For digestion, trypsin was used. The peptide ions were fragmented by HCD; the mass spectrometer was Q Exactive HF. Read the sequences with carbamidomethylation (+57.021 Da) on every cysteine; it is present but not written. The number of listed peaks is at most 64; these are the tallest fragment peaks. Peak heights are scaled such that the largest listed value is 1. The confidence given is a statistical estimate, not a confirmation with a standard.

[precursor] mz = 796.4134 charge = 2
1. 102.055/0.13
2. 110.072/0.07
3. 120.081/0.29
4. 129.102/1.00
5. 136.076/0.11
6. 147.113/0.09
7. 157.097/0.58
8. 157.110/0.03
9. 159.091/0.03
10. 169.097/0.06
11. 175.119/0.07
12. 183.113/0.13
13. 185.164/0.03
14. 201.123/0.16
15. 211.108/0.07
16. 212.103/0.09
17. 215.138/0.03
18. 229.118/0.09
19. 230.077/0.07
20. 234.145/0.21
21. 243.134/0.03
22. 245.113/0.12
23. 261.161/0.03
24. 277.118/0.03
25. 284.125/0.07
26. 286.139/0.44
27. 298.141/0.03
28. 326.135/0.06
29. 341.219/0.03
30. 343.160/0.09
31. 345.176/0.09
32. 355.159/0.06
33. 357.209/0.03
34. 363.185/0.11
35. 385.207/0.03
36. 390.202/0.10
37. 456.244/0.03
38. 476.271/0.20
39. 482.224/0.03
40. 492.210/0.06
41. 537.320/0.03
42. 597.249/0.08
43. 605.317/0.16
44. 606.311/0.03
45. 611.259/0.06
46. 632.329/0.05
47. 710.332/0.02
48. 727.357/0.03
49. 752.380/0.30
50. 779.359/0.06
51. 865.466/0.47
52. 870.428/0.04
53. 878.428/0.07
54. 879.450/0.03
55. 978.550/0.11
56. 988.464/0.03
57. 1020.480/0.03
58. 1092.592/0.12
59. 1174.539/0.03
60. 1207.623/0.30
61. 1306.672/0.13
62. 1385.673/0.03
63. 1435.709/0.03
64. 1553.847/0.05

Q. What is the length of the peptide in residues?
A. Number of residues: 14.

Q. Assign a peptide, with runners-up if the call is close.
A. GVEVDNILFELESK
Confidence: 0.99

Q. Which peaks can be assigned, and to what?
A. Imm-E at 102.055, Imm-F at 120.081, a2 at 129.102, y1 at 147.113, b2 at 157.097, int(VE-CO) at 201.123, int(VE-H2O) at 211.108, int(EL-CO) at 215.138, int(VE) at 229.118, int(DN) at 230.077, y2 at 234.145, int(EL) at 243.134, int(LF) at 261.161, int(FE) at 277.118, b3 at 286.139, int(NIL) at 341.219, int(DNI) at 343.160, y3-H2O at 345.176, y3 at 363.185, b4 at 385.207, int(LFE) at 390.202, int(DNIL) at 456.244, y4 at 476.271, b5-H2O at 482.224, b6-NH3 at 597.249, y5 at 605.317, b7-NH3 at 710.332, b7 at 727.357, y6 at 752.380, y7 at 865.466, y8 at 978.550, y9 at 1092.592, y10 at 1207.623

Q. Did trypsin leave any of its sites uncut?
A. None present.

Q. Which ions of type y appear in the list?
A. y1, y2, y3, y4, y5, y6, y7, y8, y9 and y10.

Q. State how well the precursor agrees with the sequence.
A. Calc. m/z 796.4143, error -1.2 ppm.

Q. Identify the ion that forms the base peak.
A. The ion at m/z 129.102 is a2, corresponding to the first 2 residues (GV), charge 1+, minus CO.